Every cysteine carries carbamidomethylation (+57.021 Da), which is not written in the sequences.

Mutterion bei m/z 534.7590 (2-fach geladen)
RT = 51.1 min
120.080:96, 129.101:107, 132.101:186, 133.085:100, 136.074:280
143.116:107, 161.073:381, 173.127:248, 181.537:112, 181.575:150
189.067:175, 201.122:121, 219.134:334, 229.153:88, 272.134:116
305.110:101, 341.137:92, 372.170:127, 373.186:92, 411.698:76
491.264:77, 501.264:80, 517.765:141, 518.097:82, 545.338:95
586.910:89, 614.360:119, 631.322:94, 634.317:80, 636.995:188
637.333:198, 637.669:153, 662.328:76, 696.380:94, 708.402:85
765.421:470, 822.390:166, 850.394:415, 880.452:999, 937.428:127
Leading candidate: GMDGYRGISL, probability 99%
Mods: none
Mass error: -3.3 ppm
Share of listed intensity explained: 55%
Backbone bonds with an ion: 6 of 9
Protein: Lysozyme C (LYZ, P61626)
Species: Homo sapiens
Neutral mass: 1067.503 Da
Residues the ladder does not order: G1-M2, R6-I8
Peak identities: 132.101 (y1); 136.074 (imm. Y); 161.073 (a2); 189.067 (b2); 201.122 (y2-18); 219.134 (y2); 545.338 (y5); 708.402 (y6); 765.421 (y7); 822.390 (a8); 850.394 (b8); 880.452 (y8); 937.428 (b9)

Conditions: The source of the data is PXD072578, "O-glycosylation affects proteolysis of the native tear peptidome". The sample was taken from Homo sapiens. Tear proteins reduced (DTT) and alkylated (IAA), passed through 10 kDa filter; filtrate peptides desalted on Strata-X SPE; nanoLC on Ultimate3000 with Orbitrap Eclipse, HCD-product-dependent ETD/EThcD; Byonic search. No protease digestion was performed before the peptides were measured. Instrument and fragmentation method: Orbitrap Eclipse, HCD.